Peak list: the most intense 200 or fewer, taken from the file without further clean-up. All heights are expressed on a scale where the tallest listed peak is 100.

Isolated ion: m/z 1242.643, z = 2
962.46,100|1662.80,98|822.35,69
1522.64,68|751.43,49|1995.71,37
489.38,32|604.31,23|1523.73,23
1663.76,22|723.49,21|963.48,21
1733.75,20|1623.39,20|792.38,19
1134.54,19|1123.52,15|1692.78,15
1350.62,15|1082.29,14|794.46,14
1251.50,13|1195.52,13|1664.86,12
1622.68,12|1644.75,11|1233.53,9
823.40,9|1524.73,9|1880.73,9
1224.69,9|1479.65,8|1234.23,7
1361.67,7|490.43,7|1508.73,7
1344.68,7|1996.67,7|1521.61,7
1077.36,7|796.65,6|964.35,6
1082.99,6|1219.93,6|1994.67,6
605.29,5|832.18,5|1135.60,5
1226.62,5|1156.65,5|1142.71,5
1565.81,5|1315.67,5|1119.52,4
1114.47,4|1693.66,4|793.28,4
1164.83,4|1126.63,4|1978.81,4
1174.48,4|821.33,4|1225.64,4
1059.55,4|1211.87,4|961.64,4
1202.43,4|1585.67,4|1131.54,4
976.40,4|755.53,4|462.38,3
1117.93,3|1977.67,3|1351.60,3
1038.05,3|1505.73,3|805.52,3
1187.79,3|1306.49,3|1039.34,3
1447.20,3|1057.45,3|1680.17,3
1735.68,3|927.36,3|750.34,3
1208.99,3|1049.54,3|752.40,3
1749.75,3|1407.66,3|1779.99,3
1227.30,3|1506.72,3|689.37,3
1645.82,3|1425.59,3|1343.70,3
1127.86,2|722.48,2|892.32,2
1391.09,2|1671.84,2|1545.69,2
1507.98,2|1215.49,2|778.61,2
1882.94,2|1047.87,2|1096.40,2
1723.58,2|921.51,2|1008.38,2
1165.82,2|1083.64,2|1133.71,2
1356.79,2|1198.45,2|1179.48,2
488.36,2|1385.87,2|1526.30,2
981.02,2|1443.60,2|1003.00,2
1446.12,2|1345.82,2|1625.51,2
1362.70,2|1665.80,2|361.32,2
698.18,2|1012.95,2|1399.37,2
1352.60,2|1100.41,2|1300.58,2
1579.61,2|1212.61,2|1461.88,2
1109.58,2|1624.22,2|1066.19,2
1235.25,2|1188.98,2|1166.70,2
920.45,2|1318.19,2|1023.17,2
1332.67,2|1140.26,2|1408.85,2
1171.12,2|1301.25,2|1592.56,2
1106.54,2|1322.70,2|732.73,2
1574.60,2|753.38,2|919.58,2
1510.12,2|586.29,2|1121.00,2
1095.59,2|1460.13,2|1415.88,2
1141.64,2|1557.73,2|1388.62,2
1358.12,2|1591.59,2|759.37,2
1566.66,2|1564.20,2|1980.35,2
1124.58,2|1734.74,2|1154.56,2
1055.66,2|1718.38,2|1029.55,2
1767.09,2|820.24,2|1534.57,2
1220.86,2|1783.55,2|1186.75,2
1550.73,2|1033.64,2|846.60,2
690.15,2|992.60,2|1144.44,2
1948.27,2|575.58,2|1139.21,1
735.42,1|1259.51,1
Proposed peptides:
1. [TMT6plex]-MENFAPGFQVGDGIGMDLK[TMT6plex] [99%]
Formula: C105[13C]8H176N24[15N]2O32S2; From protein: Serine/threonine-protein kinase RIO3 (Riok3, Q9DBU3); Observed mass: 2483.271 Da; Stretches of unproven order: M1-F4, L18-K19
What each peak is:
y2 489.38
y2+i 490.43
y3 or b3 604.31
b4 751.43
b4+i 752.40
y5 792.38
y5+i 793.28
a5 794.46
b5 822.35
b5+i 823.40
y7 962.46
y7+i 963.48
b7 976.40
y8-H2O 1059.55
b8 1123.52
b8+i 1124.58
y9 1134.54
y9+i 1135.60
b9 1251.50
y11-H2O 1343.70
y11-NH3 1344.68
y11-NH3+i 1345.82
b10 1350.62
b10+i 1351.60
y11 1361.67
y11+i 1362.70
b11 1407.66
b11+i 1408.85
b12-NH3 1505.73
b12-NH3+i 1506.72
y12 1508.73
b12 1522.64
b12+i 1523.73
y13 1565.81
y13+i 1566.66
b13 1579.61
y14-H2O 1644.75
y14 1662.80
y14+i 1663.76
b14 1692.78
b14+i 1693.66
y15 1733.75
y15+i 1734.74
b15 1749.75
b16 1880.73
b17 1995.71
b17+i 1996.67

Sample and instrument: Taxon: Mus musculus. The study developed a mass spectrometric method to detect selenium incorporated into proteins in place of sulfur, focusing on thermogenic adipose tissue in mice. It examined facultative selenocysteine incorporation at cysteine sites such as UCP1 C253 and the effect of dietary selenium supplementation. Cleavage enzyme: trypsin. How were the spectra acquired? On LTQ Orbitrap Velos, using CID. The fragment scans are low resolution (about ±0.5 m/z).